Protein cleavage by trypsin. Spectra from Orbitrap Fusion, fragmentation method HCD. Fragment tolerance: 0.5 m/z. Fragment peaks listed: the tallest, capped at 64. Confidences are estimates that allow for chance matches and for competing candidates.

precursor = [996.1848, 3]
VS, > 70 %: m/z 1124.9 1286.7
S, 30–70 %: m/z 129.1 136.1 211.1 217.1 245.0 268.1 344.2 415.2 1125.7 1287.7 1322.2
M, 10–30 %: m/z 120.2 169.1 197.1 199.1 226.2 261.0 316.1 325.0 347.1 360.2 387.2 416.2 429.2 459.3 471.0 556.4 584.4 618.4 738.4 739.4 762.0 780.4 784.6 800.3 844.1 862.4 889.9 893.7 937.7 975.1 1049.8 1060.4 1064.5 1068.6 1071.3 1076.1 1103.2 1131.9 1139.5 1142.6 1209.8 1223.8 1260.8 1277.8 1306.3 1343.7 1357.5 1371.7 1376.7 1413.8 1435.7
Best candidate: no peptide assigned